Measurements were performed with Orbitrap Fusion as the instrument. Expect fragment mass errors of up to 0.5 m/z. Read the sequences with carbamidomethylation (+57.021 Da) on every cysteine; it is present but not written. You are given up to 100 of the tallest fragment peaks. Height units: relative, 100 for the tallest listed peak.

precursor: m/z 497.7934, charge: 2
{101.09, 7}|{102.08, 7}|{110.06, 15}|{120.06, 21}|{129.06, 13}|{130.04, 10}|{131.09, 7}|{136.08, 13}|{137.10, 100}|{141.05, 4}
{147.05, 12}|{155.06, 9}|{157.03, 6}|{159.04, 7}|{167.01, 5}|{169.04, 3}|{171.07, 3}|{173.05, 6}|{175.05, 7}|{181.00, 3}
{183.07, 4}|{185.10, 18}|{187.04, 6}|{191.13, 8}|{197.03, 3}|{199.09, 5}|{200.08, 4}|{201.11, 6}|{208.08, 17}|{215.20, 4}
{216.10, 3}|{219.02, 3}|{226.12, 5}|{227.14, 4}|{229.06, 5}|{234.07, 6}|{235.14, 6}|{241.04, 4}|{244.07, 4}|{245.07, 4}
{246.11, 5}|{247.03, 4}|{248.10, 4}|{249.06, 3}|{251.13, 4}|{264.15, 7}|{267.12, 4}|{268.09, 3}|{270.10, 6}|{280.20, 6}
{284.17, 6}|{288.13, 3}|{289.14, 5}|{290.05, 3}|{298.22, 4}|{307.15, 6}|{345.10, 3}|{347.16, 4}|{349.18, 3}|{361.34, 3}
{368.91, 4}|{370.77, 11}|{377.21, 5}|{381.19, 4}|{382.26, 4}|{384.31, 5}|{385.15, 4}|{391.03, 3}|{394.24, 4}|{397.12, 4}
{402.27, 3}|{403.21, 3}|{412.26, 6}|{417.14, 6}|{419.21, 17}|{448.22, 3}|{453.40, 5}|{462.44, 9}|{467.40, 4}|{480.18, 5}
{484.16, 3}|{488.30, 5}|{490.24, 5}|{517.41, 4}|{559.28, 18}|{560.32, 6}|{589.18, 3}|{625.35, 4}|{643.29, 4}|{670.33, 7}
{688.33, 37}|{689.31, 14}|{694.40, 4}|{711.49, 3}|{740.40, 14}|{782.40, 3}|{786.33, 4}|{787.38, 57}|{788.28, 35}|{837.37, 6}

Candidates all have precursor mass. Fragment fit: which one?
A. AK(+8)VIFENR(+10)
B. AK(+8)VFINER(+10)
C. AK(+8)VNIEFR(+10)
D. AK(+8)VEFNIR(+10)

D - AK(+8)VEFNIR(+10).

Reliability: confident, 99%
Marked peaks:
* 120.06 = imm(F)
* 185.10 = y(1)
* 191.13 = b(2)-NH3
* 208.08 = b(2)
* 289.14 = b(3)-H2O
* 298.22 = y(2)
* 307.15 = b(3)
* 412.26 = y(3)
* 419.21 = b(4)-NH3
* 462.44 = y(7)^2
* 559.28 = y(4)
* 560.32 = y(4) M+1
* 670.33 = y(5)-H2O
* 688.33 = y(5)
* 689.31 = y(5) M+1
* 787.38 = y(6)
* 788.28 = y(6) M+1